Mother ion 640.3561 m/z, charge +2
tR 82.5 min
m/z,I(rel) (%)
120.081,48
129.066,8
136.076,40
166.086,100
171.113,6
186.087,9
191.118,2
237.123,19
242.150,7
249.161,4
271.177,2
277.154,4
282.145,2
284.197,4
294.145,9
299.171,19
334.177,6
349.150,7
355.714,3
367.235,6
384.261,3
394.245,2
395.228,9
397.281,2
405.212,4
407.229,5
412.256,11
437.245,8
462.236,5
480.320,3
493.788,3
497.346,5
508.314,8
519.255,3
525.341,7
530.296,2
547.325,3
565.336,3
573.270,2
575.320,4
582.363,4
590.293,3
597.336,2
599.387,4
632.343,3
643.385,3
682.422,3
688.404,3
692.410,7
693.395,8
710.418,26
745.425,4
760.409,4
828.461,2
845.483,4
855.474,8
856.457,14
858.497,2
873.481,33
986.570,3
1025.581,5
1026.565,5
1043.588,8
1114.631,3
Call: QGILLGQYLGAF (confidence 0.99)
Chemical formula: C61H94N14O16; Theoretical neutral mass: 1278.6972 Da; Error: +0.3 ppm; Bonds covered: 10 of 11; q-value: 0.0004; Protein's organism: Scophthalmus maximus; Measured neutral mass: 1278.698 Da; Stretches of unproven order: Q1-G2
Peak assignments:
imm. F 120.08
GA internal 129.07
imm. Y 136.08
y1 166.09
GI internal 171.11
b2 186.09
y2 237.12
LGA internal 242.15
YL-CO internal 249.16
a3 271.18
YL internal 277.15
b3-NH3 282.15
GIL internal 284.20
y3 294.15
b3 299.17
YLG internal 334.18
GQY internal 349.15
a4 384.26
b4-H2O 394.25
b4-NH3 395.23
GILL internal 397.28
QYL internal 405.21
y4 407.23
b4 412.26
LGQY internal 462.24
a5 497.35
b5-NH3 508.31
b5 525.34
b6-NH3 565.34
b6 582.36
a7 682.42
b7-H2O 692.41
b7-NH3 693.40
b7 710.42
a8 845.48
b8-H2O 855.47
b8-NH3 856.46
b8 873.48
b9 986.57
b10-H2O 1025.58
b10-NH3 1026.57
b10 1043.59
b11 1114.63

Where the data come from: Taxon: Scophthalmus maximus. Sample conditions: material: liver lipid droplets; time: 48 hours post-injection; treatment: PBS injection (control). Enzyme used for proteolysis: trypsin. Spectra were acquired by HCD fragmentation; the instrument was Q Exactive HF.